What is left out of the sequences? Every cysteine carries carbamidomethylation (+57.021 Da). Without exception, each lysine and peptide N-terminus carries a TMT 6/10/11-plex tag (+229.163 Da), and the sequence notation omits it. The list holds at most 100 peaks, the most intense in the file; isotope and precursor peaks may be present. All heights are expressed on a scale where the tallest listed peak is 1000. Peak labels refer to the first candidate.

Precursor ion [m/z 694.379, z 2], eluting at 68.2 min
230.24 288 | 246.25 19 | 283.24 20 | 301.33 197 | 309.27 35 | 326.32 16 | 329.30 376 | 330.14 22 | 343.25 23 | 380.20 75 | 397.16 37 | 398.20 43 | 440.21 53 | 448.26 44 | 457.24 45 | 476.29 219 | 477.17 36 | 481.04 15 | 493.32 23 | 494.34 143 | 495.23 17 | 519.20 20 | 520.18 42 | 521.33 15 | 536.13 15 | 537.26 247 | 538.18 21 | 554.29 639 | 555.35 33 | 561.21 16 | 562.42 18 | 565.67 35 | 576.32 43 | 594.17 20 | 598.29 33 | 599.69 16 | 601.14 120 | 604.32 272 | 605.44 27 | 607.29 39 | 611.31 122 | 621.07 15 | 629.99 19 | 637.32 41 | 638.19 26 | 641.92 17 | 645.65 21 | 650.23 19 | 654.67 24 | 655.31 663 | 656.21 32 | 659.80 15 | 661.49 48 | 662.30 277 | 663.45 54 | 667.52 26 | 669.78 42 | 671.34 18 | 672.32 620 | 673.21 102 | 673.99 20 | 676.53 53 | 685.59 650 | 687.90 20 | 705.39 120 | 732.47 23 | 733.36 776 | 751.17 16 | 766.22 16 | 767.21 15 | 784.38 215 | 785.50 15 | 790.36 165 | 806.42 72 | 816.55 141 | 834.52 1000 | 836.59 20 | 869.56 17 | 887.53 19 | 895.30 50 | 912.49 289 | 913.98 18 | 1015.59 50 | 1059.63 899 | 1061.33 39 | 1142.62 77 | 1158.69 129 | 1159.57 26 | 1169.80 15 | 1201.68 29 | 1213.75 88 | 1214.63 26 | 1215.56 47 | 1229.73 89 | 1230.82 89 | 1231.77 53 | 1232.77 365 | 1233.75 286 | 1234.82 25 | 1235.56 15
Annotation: 457.24 y4, 554.29 y5, 655.31 y6, 784.38 y7, 912.49 y8, 1059.63 y9, 329.30 b1, 476.29 b2, 604.32 b3, 733.36 b4, 834.52 b5, 1142.62 b8, 1213.75 b9, 343.25 y3-NH3, 440.21 y4-NH3, 537.26 y5-NH3, 637.32 y6-H2O, 816.55 b5-H2O, 301.33 a1, 448.26 a2, 576.32 a3, 705.39 a4, 806.42 a5, 685.59 parent-H2O(2+), 477.17 b2 isotope, 538.18 y5-NH3 isotope, 555.35 y5 isotope, 605.44 b3 isotope, 656.21 y6 isotope, 785.50 y7 isotope, 1214.63 b9 isotope
Suggested sequence: VFQETPPNAR
Reliability: 99%
Mods: only the fixed ones | Formula: C59[13C]4H99N16[15N]O18 | Theoretical neutral mass: 1386.7459 Da | Share of listed intensity explained: 63% | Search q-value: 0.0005 | Protein: ATP-dependent RNA helicase DEAH13 (PAPYR_4964, A0ABQ8UIW9) | Precursor neutral mass: 1386.743 Da

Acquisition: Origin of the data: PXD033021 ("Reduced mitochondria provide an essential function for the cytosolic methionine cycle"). The analysed material came from Paratrimastix pyriformis. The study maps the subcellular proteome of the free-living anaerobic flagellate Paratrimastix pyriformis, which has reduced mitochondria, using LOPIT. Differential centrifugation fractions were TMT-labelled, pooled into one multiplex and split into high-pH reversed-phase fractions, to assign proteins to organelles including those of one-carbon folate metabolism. Conditions of this sample: material: cells; tmt channels: differential centrifugation subcellular fractions (LOPIT). Protease used: trypsin. Setup: Orbitrap Fusion, CID. Fragment masses are of low resolution, good to about 0.5 m/z.